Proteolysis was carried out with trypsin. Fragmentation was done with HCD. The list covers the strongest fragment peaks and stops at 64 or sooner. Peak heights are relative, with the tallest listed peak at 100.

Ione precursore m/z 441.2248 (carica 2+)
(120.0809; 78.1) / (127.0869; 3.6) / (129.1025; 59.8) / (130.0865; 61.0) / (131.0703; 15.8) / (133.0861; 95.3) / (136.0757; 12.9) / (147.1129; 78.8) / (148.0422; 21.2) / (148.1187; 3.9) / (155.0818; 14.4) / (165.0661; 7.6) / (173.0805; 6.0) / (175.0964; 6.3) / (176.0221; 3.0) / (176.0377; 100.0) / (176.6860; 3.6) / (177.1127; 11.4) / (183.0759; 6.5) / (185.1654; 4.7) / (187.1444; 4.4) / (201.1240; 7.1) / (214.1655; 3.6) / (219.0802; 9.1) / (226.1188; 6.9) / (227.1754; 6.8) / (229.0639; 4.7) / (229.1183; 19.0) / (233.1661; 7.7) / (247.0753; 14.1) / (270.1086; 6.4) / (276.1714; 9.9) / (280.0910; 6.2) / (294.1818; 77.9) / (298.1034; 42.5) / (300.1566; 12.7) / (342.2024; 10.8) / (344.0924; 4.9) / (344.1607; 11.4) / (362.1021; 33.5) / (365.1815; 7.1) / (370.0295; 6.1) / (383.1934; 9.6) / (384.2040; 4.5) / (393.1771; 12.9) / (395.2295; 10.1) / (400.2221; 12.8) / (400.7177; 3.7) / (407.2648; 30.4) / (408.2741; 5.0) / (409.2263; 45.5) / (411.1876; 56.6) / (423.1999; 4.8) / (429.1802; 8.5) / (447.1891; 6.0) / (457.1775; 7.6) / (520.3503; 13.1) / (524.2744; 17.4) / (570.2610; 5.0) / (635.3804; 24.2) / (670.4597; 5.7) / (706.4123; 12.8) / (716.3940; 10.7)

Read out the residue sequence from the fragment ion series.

The uncharged mass of the precursor at m/z 441.2248 (2+) is 880.435 Da.

Reading from the C-terminal end, the y series starts at water plus a proton (19.018):
y1 147.1129: +128.0951 = K
y2 294.1818: +147.0689 = F
y3 407.2648: +113.0830 = L/I
y4 520.3503: +113.0855 = L/I
y5 635.3804: +115.0301 = D
y6 706.4123: +71.0319 = A
Step from the final y ion to the whole peptide (MH+): 175.03 = M(+15.99) with the terminal +27.99

The b ions, taken from the N-terminus, build up from a proton (1.007):
b1 176.0377: +175.0304 = M(+15.99) with the terminal +27.99
b2 247.0753: +71.0376 = A
b3 362.1021: +115.0268 = D

The peptide in the match is (fo)-M(ox)ADILFK, at 880.436 Da by calculation. The steps do not tell L from I, so the letters chosen there are not shown by the ladders.

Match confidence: 90%
Peak annotations: y1 (147.11), y2 (294.18), y3 (407.26), y4 (520.35), y5 (635.38), y6 (706.41), b1 (176.04), b2 (247.08), b3 (362.10), y1-H2O (129.10), y1-NH3 (130.09), y2-H2O (276.17), b2-CH4SO (183.08), b2-H2O (229.06), b3-CH4SO (298.10), b3-H2O (344.09), b4-CH4SO (411.19), b4-H2O (457.18), b5-CH4SO (524.27), b5-H2O (570.26), a1 (148.04), a2 (219.08), precursor-CH4SO++ (409.23), int(DI-CO) (201.12), int(IL) (227.18), int(DI) (229.12), int(ADI) (300.16), int(DIL) (342.20), F immonium (120.08)